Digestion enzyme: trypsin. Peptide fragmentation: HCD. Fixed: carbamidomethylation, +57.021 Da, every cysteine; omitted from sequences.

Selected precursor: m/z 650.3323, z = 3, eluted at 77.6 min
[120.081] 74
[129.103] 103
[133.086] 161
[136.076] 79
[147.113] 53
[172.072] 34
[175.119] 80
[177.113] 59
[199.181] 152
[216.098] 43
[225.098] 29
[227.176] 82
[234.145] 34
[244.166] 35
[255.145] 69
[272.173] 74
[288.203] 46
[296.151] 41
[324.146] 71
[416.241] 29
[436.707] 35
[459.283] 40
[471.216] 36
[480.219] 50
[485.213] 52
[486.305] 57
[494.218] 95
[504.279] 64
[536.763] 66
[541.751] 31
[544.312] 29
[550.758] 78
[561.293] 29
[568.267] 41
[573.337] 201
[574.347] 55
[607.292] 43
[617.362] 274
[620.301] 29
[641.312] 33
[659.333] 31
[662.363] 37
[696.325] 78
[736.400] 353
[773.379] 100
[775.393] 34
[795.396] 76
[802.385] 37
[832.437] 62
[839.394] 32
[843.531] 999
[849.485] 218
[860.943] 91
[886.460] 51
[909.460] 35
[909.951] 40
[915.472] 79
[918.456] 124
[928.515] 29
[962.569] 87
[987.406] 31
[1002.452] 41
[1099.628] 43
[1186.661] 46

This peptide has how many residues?
The peptide is 17 residues long.

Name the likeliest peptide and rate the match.
LN(deam)GPQDHSHLLYSTIPR (firm)

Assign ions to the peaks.
175.119: y_1 | 272.173: y_2 | 486.305: y_4 | 573.337: y_5 | 736.400: y_6 | 849.485: y_7 | 962.569: y_8 | 1099.628: y_9 | 1186.661: y_10 | 662.363: y_11^2 | 832.437: y_14^2 | 860.943: y_15^2 | 918.456: y_16^2 | 494.218: b_9^2 | 550.758: b_10^2 | 255.145: y_2-NH3 | 416.241: y_7-H2O^2 | 775.393: y_13-NH3^2 | 909.460: y_16-H2O^2 | 909.951: y_16-NH3^2 | 485.213: b_9-H2O^2 | 541.751: b_10-H2O^2 | 136.076: imm Y

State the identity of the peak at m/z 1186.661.
The ion at m/z 1186.661 is y_10, corresponding to the last 10 residues (SHLLYSTIPR), charge 1+.

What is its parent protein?
Catenin delta-1 (CTNND1, O60716), residues 85 to 101.

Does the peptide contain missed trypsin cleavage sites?
None present.